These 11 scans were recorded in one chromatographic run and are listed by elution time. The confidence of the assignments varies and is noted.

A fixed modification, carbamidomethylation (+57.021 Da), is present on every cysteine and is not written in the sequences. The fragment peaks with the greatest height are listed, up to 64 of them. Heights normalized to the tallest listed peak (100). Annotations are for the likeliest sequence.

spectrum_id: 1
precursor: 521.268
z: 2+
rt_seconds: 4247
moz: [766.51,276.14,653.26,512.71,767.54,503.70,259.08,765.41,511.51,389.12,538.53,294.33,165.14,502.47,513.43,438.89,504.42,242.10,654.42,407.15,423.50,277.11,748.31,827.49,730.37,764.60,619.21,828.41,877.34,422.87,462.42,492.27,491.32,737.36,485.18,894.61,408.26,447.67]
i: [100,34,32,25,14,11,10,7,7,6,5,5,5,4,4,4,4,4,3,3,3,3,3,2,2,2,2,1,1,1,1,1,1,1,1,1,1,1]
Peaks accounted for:
294.33  y(2)
423.50  y(3)
538.53  y(4)
653.26  y(5)
766.51  y(6)
276.14  b(2)
389.12  b(3)
504.42  b(4)
748.31  b(6)
438.89  y(7)-H2O²⁺
259.08  b(2)-NH3
654.42  y(5) iso1
767.54  y(6) iso1
Candidates, best first: {"FQIDDELR[Label:13C(6)]": "firm"}
Modified residues: a heavy SILAC label on R8 | Formula: C39[13C]6H70N12O16 | Protein's organism: Saccharomyces cerevisiae

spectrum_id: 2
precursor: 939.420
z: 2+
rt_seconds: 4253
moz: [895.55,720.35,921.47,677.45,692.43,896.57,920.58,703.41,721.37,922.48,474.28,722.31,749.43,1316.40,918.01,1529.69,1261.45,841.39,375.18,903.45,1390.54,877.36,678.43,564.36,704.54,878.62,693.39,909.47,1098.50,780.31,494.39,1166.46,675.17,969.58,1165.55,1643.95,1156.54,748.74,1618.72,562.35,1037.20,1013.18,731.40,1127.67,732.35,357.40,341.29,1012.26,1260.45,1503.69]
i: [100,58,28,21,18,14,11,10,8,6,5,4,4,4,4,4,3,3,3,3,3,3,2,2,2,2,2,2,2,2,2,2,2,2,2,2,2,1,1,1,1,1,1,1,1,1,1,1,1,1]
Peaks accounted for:
841.39  y(7)
1098.50  y(9)
1261.45  y(10)
1390.54  y(11)
375.18  b(3)
780.31  b(6)
909.47  b(7)
Candidates, best first: {"VCDIEYEQLCNVDSK[Label:13C(6)]": "good"}
Modified residues: a heavy SILAC label on K15 | Formula: C71[13C]6H122N20O30S2 | Protein's organism: Saccharomyces cerevisiae

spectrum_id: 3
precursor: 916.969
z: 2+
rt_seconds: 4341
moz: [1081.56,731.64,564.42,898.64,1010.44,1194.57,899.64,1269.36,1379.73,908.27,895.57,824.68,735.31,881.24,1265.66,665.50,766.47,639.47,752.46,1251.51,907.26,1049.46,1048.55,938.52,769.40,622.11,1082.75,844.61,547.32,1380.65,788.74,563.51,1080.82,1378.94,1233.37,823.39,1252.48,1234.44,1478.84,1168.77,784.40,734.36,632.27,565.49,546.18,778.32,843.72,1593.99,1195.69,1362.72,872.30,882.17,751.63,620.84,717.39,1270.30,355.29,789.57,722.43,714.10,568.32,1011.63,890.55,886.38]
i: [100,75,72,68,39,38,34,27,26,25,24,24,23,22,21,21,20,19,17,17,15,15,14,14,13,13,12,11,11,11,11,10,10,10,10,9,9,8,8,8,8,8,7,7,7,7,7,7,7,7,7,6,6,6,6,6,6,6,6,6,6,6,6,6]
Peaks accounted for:
564.42  y(5)
665.50  y(6)
766.47  y(7)
895.57  y(8)
1010.44  y(9)
1081.56  y(10)
1194.57  y(11)
1265.66  y(12)
1379.73  y(13)
1478.84  y(14)
355.29  b(4)
568.32  b(6)
639.47  b(7)
752.46  b(8)
823.39  b(9)
938.52  b(10)
1168.77  b(12)
547.32  y(5)-NH3
1362.72  y(13)-NH3
734.36  b(8)-H2O
735.31  b(8)-NH3
1049.46  b(11)-H2O
908.27  parent-H2O²⁺
565.49  y(5) iso1
1011.63  y(9) iso1
1082.75  y(10) iso1
1195.69  y(11) iso1
1380.65  y(13) iso1
Candidates, best first: {"APADVNAIADETTPLNSK[Label:13C(6)]": "firm"}
Modified residues: a heavy SILAC label on K18 | Formula: C71[13C]6H127N21O30 | Protein's organism: Saccharomyces cerevisiae

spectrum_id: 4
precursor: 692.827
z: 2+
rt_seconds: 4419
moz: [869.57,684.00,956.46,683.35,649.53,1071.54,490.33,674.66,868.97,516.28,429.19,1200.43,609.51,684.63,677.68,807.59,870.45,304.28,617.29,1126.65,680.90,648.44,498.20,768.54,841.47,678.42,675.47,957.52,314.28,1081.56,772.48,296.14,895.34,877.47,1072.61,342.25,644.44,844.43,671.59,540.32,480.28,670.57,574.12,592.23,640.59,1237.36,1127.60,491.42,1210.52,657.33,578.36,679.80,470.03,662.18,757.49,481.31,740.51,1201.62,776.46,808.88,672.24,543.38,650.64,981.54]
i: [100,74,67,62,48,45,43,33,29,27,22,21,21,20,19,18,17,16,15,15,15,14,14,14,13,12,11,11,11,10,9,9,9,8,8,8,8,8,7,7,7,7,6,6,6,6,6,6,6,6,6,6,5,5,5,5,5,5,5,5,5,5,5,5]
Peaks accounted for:
609.51  y(4)
772.48  y(5)
869.57  y(6)
956.46  y(7)
1071.54  y(8)
1200.43  y(9)
649.53  y(10)²⁺
314.28  b(3)
429.19  b(4)
516.28  b(5)
776.46  b(7)
296.14  b(3)-H2O
498.20  b(5)-H2O
684.00  parent-H2O²⁺
870.45  y(6) iso1
957.52  y(7) iso1
1072.61  y(8) iso1
1201.62  y(9) iso1
Candidates, best first: {"SPEDSPYLWER[Label:13C(6)]": "firm"}
Modified residues: a heavy SILAC label on R11 | Formula: C56[13C]6H87N15O21 | Protein's organism: Saccharomyces cerevisiae

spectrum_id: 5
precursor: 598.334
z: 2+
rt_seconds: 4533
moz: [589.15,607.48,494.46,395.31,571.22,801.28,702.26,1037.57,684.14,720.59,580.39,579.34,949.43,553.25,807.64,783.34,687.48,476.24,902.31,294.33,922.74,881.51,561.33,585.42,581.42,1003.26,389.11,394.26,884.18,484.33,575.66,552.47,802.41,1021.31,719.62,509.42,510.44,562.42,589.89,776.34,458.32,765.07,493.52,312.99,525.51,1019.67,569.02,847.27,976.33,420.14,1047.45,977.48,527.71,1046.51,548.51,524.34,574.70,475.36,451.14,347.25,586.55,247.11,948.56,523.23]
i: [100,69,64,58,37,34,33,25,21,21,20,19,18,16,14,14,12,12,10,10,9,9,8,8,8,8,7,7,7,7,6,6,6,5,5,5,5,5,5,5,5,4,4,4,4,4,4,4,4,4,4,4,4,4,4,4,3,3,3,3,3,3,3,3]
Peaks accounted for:
294.33  y(2)
395.31  y(3)
494.46  y(4)
607.48  y(5)
720.59  y(6)
807.64  y(7)
922.74  y(8)
1037.57  y(9)
389.11  b(4)
476.24  b(5)
702.26  b(7)
801.28  b(8)
902.31  b(9)
1019.67  y(9)-H2O
458.32  b(5)-H2O
571.22  b(6)-H2O
783.34  b(8)-H2O
561.33  a(6)
802.41  b(8) iso1
Candidates, best first: {"SADDSIIVTLR[Label:13C(6)]": "firm"}
Modified residues: a heavy SILAC label on R11 | Formula: C44[13C]6H88N14O19 | Protein's organism: Saccharomyces cerevisiae

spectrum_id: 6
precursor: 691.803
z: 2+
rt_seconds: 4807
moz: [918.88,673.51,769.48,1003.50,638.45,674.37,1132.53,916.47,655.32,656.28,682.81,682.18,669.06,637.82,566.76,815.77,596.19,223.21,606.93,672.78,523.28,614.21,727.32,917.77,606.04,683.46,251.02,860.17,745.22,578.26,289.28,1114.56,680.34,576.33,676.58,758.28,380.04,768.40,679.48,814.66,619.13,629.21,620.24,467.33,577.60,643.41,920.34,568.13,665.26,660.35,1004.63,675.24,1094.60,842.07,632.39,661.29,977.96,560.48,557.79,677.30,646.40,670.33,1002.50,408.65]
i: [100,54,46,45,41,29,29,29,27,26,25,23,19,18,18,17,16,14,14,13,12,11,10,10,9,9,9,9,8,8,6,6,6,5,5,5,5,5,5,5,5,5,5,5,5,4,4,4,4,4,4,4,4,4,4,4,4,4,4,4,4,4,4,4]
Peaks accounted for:
523.28  y(4)
638.45  y(5)
769.48  y(6)
916.47  y(7)
1003.50  y(8)
1132.53  y(9)
566.76  y(9)²⁺
251.02  b(2)
380.04  b(3)
467.33  b(4)
614.21  b(5)
745.22  b(6)
860.17  b(7)
1114.56  y(9)-H2O
596.19  b(5)-H2O
727.32  b(6)-H2O
223.21  a(2)
682.81  parent-H2O²⁺
1004.63  y(8) iso1
Candidates, best first: {"SYESFMDDLNR[Label:13C(6)]": "firm"}
Modified residues: a heavy SILAC label on R11 | Formula: C52[13C]6H85N15O22S | Protein's organism: Saccharomyces cerevisiae

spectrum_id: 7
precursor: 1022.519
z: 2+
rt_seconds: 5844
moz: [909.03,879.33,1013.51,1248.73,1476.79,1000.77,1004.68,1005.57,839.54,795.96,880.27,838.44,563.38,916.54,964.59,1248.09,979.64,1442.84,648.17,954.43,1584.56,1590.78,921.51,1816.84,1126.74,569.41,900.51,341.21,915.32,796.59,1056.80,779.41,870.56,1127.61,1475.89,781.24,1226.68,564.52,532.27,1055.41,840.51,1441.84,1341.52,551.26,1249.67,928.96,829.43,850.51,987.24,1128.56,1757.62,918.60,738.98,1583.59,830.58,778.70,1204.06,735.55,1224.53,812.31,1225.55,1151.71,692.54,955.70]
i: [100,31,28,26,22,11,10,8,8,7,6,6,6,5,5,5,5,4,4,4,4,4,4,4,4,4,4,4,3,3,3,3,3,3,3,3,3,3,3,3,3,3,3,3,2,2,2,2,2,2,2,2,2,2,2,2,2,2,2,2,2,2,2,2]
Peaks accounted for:
735.55  y(6)
850.51  y(7)
921.51  y(8)
1248.73  y(11)
1476.79  y(13)
738.98  y(13)²⁺
1590.78  y(14)
795.96  y(14)²⁺
1816.84  y(16)
909.03  y(16)²⁺
551.26  b(5)-NH3
648.17  b(6)-NH3
779.41  b(7)-NH3
1013.51  parent-H2O²⁺
1249.67  y(11) iso1
Candidates, best first: {"QVPENPMPTEADIQDILK[Label:13C(6)]": "good"}
Modified residues: a heavy SILAC label on K18 | Formula: C82[13C]6H144N22O31S | Protein's organism: Saccharomyces cerevisiae

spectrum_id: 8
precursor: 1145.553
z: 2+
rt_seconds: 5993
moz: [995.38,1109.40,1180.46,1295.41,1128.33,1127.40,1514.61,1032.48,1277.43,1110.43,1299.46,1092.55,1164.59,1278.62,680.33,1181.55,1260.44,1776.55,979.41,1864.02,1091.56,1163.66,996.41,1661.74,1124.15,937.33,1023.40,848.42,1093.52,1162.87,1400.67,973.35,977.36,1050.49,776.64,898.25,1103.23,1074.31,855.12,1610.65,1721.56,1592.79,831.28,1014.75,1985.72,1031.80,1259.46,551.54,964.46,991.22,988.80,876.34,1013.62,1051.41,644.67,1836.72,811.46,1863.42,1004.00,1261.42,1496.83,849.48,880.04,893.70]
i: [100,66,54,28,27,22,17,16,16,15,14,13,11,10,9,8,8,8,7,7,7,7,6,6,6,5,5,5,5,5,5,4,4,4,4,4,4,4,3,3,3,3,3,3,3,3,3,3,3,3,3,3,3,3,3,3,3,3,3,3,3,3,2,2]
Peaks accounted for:
680.33  y(5)
995.38  y(8)
1110.43  y(9)
964.46  b(10)
1180.46  b(12)
1295.41  b(13)
1610.65  b(16)
977.36  y(8)-H2O
1092.55  y(9)-H2O
1277.43  b(13)-H2O
996.41  y(8) iso1
1181.55  b(12) iso1
1278.62  b(13)-H2O iso1
Candidates, best first: {"ASVEGSPSSR[Label:13C(6)]DTDSVEMK[Label:13C(6)]FDK[Label:13C(6)]": "tentative"}

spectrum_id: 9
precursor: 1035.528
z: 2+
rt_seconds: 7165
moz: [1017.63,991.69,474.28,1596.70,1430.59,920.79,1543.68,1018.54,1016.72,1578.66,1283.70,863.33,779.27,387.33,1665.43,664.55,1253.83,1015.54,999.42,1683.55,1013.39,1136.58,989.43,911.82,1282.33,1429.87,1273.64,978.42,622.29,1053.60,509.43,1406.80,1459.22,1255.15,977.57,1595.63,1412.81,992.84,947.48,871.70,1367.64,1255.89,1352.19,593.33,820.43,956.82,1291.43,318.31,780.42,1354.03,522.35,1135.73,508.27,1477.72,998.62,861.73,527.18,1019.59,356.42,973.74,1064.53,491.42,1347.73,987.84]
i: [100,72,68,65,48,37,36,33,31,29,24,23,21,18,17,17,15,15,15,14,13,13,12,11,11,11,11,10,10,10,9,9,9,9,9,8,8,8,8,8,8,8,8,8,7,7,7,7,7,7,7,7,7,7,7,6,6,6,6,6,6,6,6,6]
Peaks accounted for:
593.33  y(5)
664.55  y(6)
779.27  y(7)
1136.58  y(10)
1283.70  y(11)
1430.59  y(12)
1543.68  y(13)
920.79  y(16)²⁺
956.82  y(17)²⁺
991.69  y(18)²⁺
527.18  b(6)
1291.43  b(12)
1406.80  b(13)
1477.72  b(14)
947.48  y(17)-H2O²⁺
509.43  b(6)-H2O
622.29  b(7)-H2O
1273.64  b(12)-H2O
780.42  y(7) iso1
Candidates, best first: {"SAAPSIIFFDEIDALSPDR[Label:13C(6)]": "firm"}
Modified residues: a heavy SILAC label on R19 | Formula: C87[13C]6H142N22O31 | Protein's organism: Saccharomyces cerevisiae

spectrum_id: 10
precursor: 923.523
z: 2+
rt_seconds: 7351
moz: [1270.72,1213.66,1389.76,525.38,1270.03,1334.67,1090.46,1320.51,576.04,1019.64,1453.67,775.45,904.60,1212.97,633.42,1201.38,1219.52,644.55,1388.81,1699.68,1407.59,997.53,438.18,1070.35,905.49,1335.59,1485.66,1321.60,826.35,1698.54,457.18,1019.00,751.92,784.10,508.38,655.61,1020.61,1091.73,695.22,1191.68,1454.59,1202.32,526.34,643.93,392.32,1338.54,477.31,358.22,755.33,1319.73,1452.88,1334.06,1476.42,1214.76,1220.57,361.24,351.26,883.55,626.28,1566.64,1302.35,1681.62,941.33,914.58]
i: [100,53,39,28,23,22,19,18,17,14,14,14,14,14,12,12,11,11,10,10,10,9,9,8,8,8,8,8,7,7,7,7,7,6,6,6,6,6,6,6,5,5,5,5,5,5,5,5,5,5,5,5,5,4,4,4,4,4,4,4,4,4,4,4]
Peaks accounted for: none
Candidates, best first: none found

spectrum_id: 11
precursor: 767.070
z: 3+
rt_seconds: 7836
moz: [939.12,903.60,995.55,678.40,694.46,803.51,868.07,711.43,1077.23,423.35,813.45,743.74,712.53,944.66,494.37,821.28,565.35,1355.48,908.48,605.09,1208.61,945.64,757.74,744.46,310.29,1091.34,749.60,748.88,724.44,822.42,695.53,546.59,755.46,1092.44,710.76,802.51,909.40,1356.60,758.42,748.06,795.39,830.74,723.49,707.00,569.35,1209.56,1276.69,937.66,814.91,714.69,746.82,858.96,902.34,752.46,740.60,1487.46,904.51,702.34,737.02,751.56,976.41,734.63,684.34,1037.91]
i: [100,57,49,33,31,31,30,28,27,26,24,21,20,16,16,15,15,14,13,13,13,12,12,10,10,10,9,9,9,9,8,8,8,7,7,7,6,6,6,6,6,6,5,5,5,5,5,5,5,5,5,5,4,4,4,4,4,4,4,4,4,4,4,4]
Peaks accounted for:
813.45  y(7)
944.66  y(8)
724.44  b(7)
795.39  b(8)
908.48  b(9)
569.35  b(11)²⁺
1208.61  b(12)
605.09  b(12)²⁺
678.40  b(13)²⁺
743.74  b(14)²⁺ or y(13)-H2O²⁺
945.64  y(8) iso1
1209.56  b(12) iso1
Candidates, best first: {"VPEVGEIAINDAFMLEAAIYK[Label:13C(6)]": "good"}
Modified residues: a heavy SILAC label on K21 | Formula: C99[13C]6H165N23O32S | Protein's organism: Saccharomyces cerevisiae

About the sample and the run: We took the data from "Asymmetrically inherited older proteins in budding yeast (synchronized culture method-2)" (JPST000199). The sample material stems from Saccharomyces cerevisiae. The sample: run type: fraction series; material: daughter cells; time: one synchronized cell cycle from virgin G1 cells; fraction: 2. Digested with trypsin. Source instrument: LTQ Orbitrap. MS2 resolution: low (0.5 m/z tolerance).